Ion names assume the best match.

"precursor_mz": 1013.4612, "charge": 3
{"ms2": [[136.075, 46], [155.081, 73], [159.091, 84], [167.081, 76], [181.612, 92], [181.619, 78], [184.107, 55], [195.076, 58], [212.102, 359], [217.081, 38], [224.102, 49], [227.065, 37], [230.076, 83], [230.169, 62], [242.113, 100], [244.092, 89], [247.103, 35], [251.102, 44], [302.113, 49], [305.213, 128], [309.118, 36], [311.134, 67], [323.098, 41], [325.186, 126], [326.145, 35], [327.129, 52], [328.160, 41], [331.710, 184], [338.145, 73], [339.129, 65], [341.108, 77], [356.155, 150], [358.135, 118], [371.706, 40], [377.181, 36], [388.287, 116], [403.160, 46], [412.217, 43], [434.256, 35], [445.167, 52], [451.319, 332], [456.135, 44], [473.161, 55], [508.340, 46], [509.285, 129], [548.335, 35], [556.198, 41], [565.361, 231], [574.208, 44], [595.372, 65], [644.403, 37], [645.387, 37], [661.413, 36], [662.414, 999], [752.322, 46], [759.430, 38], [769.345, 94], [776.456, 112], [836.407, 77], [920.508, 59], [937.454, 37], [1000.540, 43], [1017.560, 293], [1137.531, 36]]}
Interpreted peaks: y1 +K[TMTpro] at 451.319, y2 +N at 565.361, y3 +P at 662.414, y3^2 at 331.710, y4 +N at 776.456, y6 +GS at 920.508, y7 +P at 1017.560, y7^2 at 509.285, b2 +ND at 230.076, b3 +Q at 358.135, b4 +D at 473.161, b5 +T at 574.208, y2-17 at 548.335, y3-18 at 644.403, y3-17 at 645.387, y4-17 at 759.430, y7-17 at 1000.540, y14-17^2 at 836.407, b3-17 at 341.108, b4-17 at 456.135, b5-18 at 556.198, a4 at 445.167, internal PG at 155.081, internal NP-28 at 184.107, internal NP at 212.102, internal DT at 217.081, internal PGS-18 at 224.102, internal PGS at 242.113, internal DQ at 244.092, internal WD at 302.113, internal PNL at 325.186, internal NPN at 326.145, internal GDPG at 327.129, internal PGSN at 356.155, internal DTW at 403.160, internal PNLS at 412.217, immonium Y at 136.075, immonium W at 159.091, whole tag at 305.213
Leading candidate: NDQDTWDYTNPNLSGQGDPGSNPNK[TMTpro] (90%)
Calculated monoisotopic mass: 3037.3610 Da
Error: +0.2 ppm
Matched intensity: 77%
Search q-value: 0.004
Protein match: Heterogeneous nuclear ribonucleoprotein L (HNRNPL, P14866)
Residues: 278-302
Taxon: Homo sapiens
Precursor neutral mass: 3037.362 Da
Order taken from the database: N1-D2, W6-D18, G20-S21

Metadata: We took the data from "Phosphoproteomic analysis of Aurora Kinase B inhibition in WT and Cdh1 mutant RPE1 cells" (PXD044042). The sample analysed here came from Homo sapiens. Experimental condition: strain: RPE1; material: cells; tmt mix: wild type and Cdh1 mutant, barasertib and untreated. The peptides result from digestion with trypsin. The peptide ions were fragmented by HCD; the mass spectrometer was Orbitrap Eclipse.